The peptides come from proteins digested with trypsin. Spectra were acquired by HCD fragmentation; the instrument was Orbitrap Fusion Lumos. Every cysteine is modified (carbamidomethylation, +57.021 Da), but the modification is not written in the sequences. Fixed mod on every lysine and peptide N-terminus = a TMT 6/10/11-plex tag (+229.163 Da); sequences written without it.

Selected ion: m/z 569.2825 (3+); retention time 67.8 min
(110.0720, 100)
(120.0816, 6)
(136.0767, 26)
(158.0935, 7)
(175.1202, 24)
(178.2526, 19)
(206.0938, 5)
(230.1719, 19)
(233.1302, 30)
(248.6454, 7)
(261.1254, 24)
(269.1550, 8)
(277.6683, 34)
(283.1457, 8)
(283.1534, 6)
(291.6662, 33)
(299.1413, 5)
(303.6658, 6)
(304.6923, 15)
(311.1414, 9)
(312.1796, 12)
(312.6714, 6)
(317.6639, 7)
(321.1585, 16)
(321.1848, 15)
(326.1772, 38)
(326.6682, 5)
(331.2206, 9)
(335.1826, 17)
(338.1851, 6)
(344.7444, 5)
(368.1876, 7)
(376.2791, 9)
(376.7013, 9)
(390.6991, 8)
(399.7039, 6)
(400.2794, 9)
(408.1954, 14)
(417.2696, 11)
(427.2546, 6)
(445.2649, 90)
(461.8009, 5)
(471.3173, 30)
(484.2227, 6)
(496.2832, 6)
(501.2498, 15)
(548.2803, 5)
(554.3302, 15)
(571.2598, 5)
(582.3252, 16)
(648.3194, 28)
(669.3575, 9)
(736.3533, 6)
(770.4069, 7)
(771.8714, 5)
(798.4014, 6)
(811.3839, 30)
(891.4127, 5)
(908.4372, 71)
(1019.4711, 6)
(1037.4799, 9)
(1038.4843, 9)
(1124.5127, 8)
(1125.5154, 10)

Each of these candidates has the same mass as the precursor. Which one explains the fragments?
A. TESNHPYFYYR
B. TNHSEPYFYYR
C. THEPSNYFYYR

Final answer: B, TNHSEPYFYYR. Matching b and y ions: 9 for A, 16 for B and 6 for C.

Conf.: 0.99
Assignments:
110.0720 imm. H
120.0816 imm. F
136.0767 imm. Y
158.0935 y1-NH3
175.1202 y1
230.1719 cleaved tag
233.1302 int PY-CO
261.1254 int PY
283.1457 int YF-CO
283.1534 b3-NH3++
291.6662 b3++
311.1414 int YF
321.1585 y2-NH3
326.1772 b4-H2O++
326.6682 b4-NH3++
331.2206 b1
335.1826 b4++
338.1851 y2
390.6991 b5-H2O++
399.7039 b5++
408.1954 int PYF
417.2696 a2
427.2546 b2-H2O
445.2649 b2
484.2227 y3-NH3
501.2498 y3
554.3302 a3
571.2598 int PYFY
582.3252 b3
648.3194 y4
669.3575 b4
770.4069 a5
798.4014 b5
811.3839 y5
891.4127 y6-NH3
908.4372 y6
1019.4711 y7-H2O
1037.4799 y7
1038.4843 y7 isotope
1124.5127 y8
1125.5154 y8 isotope